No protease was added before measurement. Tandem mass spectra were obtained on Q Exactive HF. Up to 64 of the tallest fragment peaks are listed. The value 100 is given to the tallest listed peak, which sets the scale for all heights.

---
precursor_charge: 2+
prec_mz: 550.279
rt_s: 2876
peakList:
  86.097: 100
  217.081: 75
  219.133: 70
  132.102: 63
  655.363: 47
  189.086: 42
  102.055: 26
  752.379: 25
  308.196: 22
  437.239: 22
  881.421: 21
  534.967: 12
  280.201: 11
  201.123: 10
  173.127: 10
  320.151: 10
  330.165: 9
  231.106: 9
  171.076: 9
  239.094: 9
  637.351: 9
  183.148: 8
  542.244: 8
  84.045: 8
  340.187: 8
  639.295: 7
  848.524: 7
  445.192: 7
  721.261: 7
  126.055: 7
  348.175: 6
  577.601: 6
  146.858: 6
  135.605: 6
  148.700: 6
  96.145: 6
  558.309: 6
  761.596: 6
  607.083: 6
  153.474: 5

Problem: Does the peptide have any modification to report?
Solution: None.

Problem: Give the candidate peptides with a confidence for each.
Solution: SELDPPIESL
Match probability: 99%

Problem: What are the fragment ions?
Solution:
imm(L/I)	86.097
b2	217.081
y2	219.133
y1	132.102
y6	655.363
a2	189.086
imm(E)	102.055
b7	752.379
internal PPI	308.196
internal PPIE	437.239
b8	881.421
y2-H2O	201.123
b3	330.165
y6-H2O	637.351
b5	542.244
imm(E-H2O)	84.045
internal PIE	340.187
b6	639.295
b4	445.192
y3	348.175
y5	558.309